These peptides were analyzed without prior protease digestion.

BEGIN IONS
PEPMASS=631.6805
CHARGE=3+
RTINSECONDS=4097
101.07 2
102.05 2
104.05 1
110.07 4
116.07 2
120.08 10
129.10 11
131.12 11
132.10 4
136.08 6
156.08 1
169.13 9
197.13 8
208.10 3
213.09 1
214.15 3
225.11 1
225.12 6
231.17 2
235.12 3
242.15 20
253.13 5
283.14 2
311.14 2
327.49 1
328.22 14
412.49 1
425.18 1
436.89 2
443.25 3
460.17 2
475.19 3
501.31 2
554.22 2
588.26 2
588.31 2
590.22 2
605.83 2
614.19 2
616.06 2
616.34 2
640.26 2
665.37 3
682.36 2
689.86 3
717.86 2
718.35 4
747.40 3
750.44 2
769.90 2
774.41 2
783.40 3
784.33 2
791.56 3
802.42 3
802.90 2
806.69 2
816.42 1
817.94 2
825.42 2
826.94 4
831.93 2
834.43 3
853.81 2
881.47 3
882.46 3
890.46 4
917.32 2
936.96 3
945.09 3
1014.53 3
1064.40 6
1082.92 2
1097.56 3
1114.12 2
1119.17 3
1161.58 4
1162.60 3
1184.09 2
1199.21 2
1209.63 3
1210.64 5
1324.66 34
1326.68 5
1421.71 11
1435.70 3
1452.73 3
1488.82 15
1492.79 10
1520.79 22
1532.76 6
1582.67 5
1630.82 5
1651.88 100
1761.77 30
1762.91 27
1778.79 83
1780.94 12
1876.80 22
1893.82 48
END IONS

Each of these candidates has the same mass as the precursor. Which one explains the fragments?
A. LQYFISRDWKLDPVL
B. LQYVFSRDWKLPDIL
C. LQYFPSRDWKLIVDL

LQYFISRDWKLDPVL, candidate A. Matched b and y ions by option: 12 for A, 6 for B and 6 for C.

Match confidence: 99%
Interpreted peaks:
Q immonium: 101.07
F immonium: 120.08
y1: 132.10
Y immonium: 136.08
a2: 214.15
b2-NH3: 225.12
y2: 231.17
b2: 242.15
y3: 328.22
y4: 443.25
y10-H2O++: 605.83
b5: 665.37
b12-H2O++: 774.41
b12++: 783.40
y13-NH3++: 817.94
b13++: 831.93
b14++: 881.47
y14++: 890.46
y10-H2O: 1210.64
y12: 1488.82
y13: 1651.88
y14-NH3: 1762.91